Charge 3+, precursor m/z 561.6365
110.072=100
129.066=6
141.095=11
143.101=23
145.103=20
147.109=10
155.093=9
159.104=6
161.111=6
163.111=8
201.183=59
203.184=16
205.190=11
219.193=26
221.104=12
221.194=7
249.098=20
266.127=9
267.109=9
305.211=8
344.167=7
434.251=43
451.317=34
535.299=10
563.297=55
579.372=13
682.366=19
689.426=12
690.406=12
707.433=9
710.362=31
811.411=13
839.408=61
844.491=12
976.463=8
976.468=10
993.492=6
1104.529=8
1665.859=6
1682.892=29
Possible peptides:
* [+304.2054]-EEFEHQQK[+304.2054] [0.99]
Modified residues: an iTRAQ 8-plex tag on the N-terminus and an iTRAQ 8-plex tag on K8 | Formula: C60[13C]14H115N19[15N]2O23 | Calculated monoisotopic mass: 1681.8885 Da | Explained intensity: 66% | Cleavages seen: 7 of 7 | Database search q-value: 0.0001 | Protein match: Heat shock cognate 71 kDa protein (HSPA8, P11142) | Taxon: Homo sapiens | Precursor neutral mass: 1681.888 Da
Identified fragments: 110.072: imm H, 249.098: int. EH-H2O, 267.109: int. EH, 305.211: whole tag, 434.251: b1, 451.317: y1, 535.299: a2, 563.297: b2, 579.372: y2, 682.366: a3, 689.426: y3-H2O, 690.406: y3-NH3, 707.433: y3, 710.362: b3, 811.411: a4, 839.408: b4, 844.491: y4, 976.468: b5, 1104.529: b6, 1682.892: prec

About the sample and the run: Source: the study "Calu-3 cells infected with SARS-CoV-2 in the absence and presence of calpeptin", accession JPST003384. Organism of origin: Homo sapiens. Sample details: strain: Calu-3; material: cells. Protease for the digest: trypsin. Measured on TripleTOF 5600.